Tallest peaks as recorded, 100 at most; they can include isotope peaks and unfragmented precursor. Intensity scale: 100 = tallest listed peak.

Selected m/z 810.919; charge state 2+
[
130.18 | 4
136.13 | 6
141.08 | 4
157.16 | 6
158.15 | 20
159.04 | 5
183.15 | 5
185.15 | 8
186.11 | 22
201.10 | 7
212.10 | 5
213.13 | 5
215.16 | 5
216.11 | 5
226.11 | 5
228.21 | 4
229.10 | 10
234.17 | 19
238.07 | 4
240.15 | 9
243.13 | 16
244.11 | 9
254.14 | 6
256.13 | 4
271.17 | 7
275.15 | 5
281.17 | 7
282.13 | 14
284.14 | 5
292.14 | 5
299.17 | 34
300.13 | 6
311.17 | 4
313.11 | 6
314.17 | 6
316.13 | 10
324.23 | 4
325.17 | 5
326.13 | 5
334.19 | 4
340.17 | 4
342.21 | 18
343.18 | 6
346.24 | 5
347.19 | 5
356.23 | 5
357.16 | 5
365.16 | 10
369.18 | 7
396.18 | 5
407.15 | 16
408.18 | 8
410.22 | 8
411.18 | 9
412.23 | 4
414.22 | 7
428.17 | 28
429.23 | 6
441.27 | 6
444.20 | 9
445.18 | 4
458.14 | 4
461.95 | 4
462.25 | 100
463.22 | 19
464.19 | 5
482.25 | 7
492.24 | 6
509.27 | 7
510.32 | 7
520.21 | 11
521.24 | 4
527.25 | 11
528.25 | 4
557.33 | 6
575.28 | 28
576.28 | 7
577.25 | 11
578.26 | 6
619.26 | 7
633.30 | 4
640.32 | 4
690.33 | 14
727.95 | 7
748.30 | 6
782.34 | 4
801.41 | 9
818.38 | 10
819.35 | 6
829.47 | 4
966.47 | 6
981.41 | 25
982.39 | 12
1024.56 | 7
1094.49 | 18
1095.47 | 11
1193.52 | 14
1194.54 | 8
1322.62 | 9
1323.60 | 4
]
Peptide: NALEVIYQDLPMSK 0.99
Modifications: none
Formula: C72H117N17O23S
Intensity explained: 55%
Cleavages seen: 11 of 13
From protein: Protein serine/threonine phosphatase (Tery_3509, Q10YS5)
Protein positions: 165-178
Neutral mass: 1619.823 Da
Assigned peaks: 462.25 -> y4+, 299.17 -> b3+, 428.17 -> b4+, 575.28 -> y5+, 981.41 -> y8+, 186.11 -> b2+, 158.15 -> a2+, 234.17 -> y2+, 463.22 -> y4+ M+1, 1094.49 -> y9+, 1193.52 -> y10+, 690.33 -> y6+, 282.13 -> b3-NH3+, 982.39 -> y8+ M+1, 527.25 -> b5+, 1095.47 -> y9+ M+1, 818.38 -> y7+, 365.16 -> y3+, 411.18 -> b4-NH3+, 444.20 -> y4-H2O+, 1322.62 -> y11+, 410.22 -> b4-H2O+, 1194.54 -> y10+ M+1, 281.17 -> b3-H2O+, 509.27 -> b5-H2O+, 576.28 -> y5+ M+1, 271.17 -> a3+, 819.35 -> y7+ M+1, 557.33 -> y5-H2O+, 429.23 -> b4+ M+1, 136.13 -> imm Y, 1323.60 -> y11+ M+1, 528.25 -> b5+ M+1, 640.32 -> b6+

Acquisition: Source species: Trichodesmium erythraeum IMS101. Conditions of this sample: strain: IMS101. Proteins were cut into peptides with trypsin. The instrument used was Orbitrap Fusion. Fragment masses are of low resolution, good to about 0.5 m/z.